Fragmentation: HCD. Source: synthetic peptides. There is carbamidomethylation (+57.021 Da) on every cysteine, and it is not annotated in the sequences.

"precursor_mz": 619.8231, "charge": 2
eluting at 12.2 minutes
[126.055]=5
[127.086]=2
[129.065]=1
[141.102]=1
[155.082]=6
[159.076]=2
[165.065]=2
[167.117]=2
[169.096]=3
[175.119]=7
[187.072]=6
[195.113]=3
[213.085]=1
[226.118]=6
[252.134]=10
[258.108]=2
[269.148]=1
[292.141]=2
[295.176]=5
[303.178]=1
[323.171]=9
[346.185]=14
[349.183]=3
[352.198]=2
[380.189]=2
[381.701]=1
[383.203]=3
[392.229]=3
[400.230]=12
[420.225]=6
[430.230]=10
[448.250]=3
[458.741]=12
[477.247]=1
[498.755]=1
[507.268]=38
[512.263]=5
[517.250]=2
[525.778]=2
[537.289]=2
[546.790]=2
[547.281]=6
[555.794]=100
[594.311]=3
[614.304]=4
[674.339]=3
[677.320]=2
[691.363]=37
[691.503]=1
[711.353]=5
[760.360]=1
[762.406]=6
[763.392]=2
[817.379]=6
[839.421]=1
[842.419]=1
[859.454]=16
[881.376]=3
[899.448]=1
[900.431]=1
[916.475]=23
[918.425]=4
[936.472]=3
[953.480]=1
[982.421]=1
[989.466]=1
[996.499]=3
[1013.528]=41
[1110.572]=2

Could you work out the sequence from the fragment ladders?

Precursor neutral mass is 1237.632 Da (m/z 619.8231, charge state 2+).

Beginning at water plus a proton (19.018), read the y ions from the C-terminus:
y1 175.119: +156.101 = R
y2 303.178: +128.059 = Q
y3 400.230: +97.052 = P
y4 537.289: +137.059 = H
y5 594.311: +57.022 = G
y6 691.363: +97.052 = P
y7 762.406: +71.043 = A
y8 859.454: +97.048 = P
y9 916.475: +57.021 = G
y10 1013.528: +97.053 = P
y11 1110.572: +97.044 = P
From the last y ion to the intact peptide (MH+): 128.07 = a gap that could be Q, or A + G

b ladder (N-terminus first), start = proton (1.007):
b 129.065: +128.058 = a gap that could be Q, or A + G
b 226.118: +97.053 = P
b 323.171: +97.053 = P
b 380.189: +57.018 = G
b 477.247: +97.058 = P
b 839.421: +362.174 = an unread stretch
b 936.472: +97.051 = P
From the last b ion up to MH+ less water: 284.16 = a gap that could be Q + R

Together the steps give {128.058}PPGPAPGHPQR, with each open stretch written as its mass.

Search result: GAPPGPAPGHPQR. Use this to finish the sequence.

GA accounts for the 128.058 gap (calc. 128.059).
The whole peptide comes to 1237.632 Da, against 1237.632 measured.

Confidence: 99%
What each peak is: 175.119 is y1 +R; 303.178 is y2 +Q; 400.230 is y3 +P; 537.289 is y4 +H; 594.311 is y5 +G; 691.363 is y6 +P; 346.185 is y6^2+; 762.406 is y7 +A; 381.701 is y7^2+; 859.454 is y8 +P; 430.230 is y8^2+; 916.475 is y9 +G; 458.741 is y9^2+; 1013.528 is y10 +P; 507.268 is y10^2+; 1110.572 is y11 +P; 555.794 is y11^2+; 129.065 is b2 +GA; 226.118 is b3 +P; 323.171 is b4 +P; 380.189 is b5 +G; 477.247 is b6 +P; 839.421 is b10; 936.472 is b11 +P; 383.203 is y3-17; 674.339 is y6-17; 842.419 is y8-17; 899.448 is y9-17; 996.499 is y10-17; 498.755 is y10-17^2+; 547.281 is y11-17^2+; 295.176 is a4; 352.198 is a5; 127.086 is int(PG-28); 141.102 is int(AP-28); 155.082 is int(PG); 167.117 is int(PP-28); 169.096 is int(AP); 195.113 is int(PP); 252.134 is int(PPG); 292.141 is int(PGH); 420.225 is int(PPGPA); 517.250 is int(PGHPQ)